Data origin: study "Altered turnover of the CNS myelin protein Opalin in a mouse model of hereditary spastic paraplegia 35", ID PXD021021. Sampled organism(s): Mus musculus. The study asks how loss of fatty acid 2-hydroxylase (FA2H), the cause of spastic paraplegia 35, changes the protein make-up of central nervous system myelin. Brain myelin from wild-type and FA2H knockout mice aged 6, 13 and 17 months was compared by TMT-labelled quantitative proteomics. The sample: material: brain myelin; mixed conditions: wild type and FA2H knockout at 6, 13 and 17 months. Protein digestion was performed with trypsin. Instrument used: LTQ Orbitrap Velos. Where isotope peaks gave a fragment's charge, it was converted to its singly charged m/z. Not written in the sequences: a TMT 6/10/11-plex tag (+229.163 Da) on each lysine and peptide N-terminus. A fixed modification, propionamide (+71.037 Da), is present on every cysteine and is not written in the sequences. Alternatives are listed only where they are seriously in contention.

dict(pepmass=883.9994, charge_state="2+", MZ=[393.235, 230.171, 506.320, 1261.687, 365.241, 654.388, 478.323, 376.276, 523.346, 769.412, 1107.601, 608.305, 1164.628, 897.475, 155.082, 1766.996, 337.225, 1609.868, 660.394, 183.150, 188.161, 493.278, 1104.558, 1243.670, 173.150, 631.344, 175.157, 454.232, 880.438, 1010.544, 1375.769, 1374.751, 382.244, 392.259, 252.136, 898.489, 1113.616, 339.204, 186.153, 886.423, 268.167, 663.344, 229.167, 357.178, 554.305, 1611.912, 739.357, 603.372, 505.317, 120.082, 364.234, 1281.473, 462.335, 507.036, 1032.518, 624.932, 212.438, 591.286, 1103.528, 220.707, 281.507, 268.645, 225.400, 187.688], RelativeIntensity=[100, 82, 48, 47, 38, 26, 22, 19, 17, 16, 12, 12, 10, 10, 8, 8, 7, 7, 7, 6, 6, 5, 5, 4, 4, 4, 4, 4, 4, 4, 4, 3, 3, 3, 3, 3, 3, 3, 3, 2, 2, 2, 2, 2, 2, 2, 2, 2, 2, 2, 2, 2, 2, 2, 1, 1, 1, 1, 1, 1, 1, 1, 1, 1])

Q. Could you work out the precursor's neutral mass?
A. Mass (neutral) 1765.984 Da, computed as (m/z − 1.00728) × 2.

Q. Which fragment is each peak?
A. 376.276 y1, 523.346 y2, 654.388 y3, 769.412 y4, 897.475 y5, 1010.544 y6, 1107.601 y7, 554.305 y7++, 1164.628 y8, 1261.687 y9, 631.344 y9++, 1374.751 y10, 393.235 b1, 506.320 b2, 603.372 b3, 660.394 b4, 1113.616 b8, 880.438 y5-NH3, 1243.670 y9-H2O, 365.241 a1, 478.323 a2, 1766.996 precursor, 155.082 internal-PG, 252.136 internal-PGP, 268.167 internal-LPG, 339.204 internal-PLQ, 357.178 internal-LQD, 454.232 internal-PLQD, 493.278 internal-PGPLQ, 608.305 internal-PGPLQD, 120.082 F immonium, 230.171 whole tag

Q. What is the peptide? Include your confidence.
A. YLPGPLQDMFK (0.99)